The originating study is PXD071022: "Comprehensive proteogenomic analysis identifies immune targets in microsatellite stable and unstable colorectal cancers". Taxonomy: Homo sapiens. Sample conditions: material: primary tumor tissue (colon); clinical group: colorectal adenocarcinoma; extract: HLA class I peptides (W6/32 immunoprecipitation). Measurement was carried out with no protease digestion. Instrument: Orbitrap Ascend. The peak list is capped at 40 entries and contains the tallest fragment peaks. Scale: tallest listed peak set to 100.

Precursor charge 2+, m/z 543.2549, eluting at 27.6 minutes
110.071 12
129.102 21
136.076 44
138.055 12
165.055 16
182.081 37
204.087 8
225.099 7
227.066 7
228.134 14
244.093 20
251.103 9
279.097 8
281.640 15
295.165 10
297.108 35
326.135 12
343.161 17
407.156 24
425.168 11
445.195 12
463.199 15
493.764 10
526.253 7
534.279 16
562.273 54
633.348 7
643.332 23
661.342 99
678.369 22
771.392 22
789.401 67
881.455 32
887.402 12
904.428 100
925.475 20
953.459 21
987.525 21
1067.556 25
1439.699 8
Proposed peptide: HSHTVVQDY - very high
Modifications: none
Calculated mass: 1084.4938 Da
Precursor mass error: +1.4 ppm
Intensity explained: 70%
Backbone bonds with an ion: 5 of 8
Order taken from the database: H1-S2, H3-V5
Peak identities: 110.071: imm H, 136.076: imm Y, 182.081: y1, 225.099: b2, 228.134: int. VQ, 244.093: int. QD, 279.097: y2-H2O, 281.640: b5++, 297.108: y2, 343.161: int. VQD, 407.156: y3-H2O, 425.168: y3, 445.195: b4-H2O, 534.279: a5, 562.273: b5, 633.348: a6, 643.332: b6-H2O, 661.342: b6, 771.392: b7-H2O, 789.401: b7, 887.402: b8-NH3, 904.428: b8